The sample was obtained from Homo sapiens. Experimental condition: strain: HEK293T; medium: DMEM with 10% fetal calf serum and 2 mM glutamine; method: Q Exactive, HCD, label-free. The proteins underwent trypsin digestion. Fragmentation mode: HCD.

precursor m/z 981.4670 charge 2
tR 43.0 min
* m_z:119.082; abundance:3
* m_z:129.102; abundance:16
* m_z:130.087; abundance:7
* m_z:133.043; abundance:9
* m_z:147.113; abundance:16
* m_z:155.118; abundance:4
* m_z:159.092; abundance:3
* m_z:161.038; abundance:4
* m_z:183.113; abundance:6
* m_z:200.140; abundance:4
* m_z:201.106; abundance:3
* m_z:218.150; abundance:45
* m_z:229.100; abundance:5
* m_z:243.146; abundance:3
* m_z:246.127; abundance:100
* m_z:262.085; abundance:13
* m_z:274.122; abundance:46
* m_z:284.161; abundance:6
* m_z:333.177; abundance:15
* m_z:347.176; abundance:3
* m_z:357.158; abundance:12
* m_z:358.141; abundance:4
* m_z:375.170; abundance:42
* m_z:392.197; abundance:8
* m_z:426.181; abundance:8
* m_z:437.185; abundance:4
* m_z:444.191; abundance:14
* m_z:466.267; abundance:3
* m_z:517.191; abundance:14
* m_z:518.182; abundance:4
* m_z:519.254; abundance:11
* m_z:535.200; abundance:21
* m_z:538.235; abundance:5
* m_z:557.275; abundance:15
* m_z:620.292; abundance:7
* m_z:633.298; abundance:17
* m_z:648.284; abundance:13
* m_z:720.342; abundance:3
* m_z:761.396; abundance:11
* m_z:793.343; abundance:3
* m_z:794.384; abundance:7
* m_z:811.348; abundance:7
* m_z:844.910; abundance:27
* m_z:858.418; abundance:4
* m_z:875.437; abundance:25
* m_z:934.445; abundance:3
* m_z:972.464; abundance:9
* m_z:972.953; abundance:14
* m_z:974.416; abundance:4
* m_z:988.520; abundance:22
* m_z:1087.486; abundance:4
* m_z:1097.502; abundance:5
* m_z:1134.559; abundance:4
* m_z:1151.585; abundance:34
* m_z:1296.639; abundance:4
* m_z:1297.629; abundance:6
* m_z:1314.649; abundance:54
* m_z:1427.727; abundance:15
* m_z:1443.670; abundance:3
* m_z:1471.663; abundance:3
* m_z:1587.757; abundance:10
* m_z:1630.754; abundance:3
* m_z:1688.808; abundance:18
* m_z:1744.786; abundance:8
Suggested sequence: C[Carbamidomethyl]ITC[Carbamidomethyl]IYYLNKNWDAK, probability 0.99
Elemental formula: C88H132N22O25S2 | Monoisotopic mass: 1960.9175 Da | Error: +1.0 ppm | Explained intensity: 87% | Source protein: Prolyl hydroxylase EGLN3 (EGLN3, Q9H6Z9) | Order taken from the database: C1-I2
Fragment assignments: 147.113 y1; 218.150 y2; 333.177 y3; 519.254 y4; 633.298 y5; 761.396 y6; 875.437 y7; 988.520 y8; 1151.585 y9; 1314.649 y10; 1427.727 y11; 1587.757 y12; 794.384 y12^2; 1688.808 y13; 844.910 y13^2; 274.122 b2; 375.170 b3; 535.200 b4; 648.284 b5; 811.348 b6; 974.416 b7; 1087.486 b8; 1443.670 b11; 1744.786 b13; 129.102 y1-H2O; 130.087 y1-NH3; 200.140 y2-H2O; 858.418 y7-NH3; 1134.559 y9-NH3; 1296.639 y10-H2O; 1297.629 y10-NH3; 357.158 b3-H2O; 517.191 b4-H2O; 793.343 b6-H2O; 133.043 a1; 246.127 a2; 347.176 a3; 620.292 a5; 972.464 prec-H2O^2; 972.953 prec-NH3^2; 243.146 internal NK; 262.085 internal TC[Carbamidomethyl]; 437.185 internal C[Carbamidomethyl]IY; 538.235 internal TC[Carbamidomethyl]IY; 159.092 imm. W